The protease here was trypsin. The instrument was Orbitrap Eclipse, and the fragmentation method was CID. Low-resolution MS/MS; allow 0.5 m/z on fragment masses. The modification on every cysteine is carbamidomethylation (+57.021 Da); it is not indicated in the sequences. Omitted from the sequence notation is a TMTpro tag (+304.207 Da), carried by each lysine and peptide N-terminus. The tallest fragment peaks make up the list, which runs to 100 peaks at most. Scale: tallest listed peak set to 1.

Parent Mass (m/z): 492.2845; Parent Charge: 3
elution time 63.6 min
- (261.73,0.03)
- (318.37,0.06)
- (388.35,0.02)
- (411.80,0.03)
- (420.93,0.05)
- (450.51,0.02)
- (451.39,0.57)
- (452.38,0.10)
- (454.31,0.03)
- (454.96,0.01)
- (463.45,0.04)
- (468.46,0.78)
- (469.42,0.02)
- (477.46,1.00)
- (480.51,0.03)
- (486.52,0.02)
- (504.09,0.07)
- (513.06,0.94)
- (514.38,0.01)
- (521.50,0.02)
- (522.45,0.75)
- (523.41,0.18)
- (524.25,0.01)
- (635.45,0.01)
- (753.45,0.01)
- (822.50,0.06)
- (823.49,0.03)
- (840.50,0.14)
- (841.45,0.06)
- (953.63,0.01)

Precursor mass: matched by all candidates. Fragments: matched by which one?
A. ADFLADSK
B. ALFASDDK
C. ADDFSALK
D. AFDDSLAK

Answer: D, AFDDSLAK.

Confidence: confident
Labelled peaks:
ion	m/z
b7 2+	513.06
b6-H2O 2+	468.46
y2	522.45
y1	451.39
b5	840.50
y1 isotope	452.38
b5-H2O	822.50
y3 2+	318.37
b5 isotope	841.45
b5 2+	420.93
b5-H2O 2+	411.80
y2 2+	261.73
b5-H2O isotope	823.49
prec-H2O 3+	486.52
b4	753.45
b6	953.63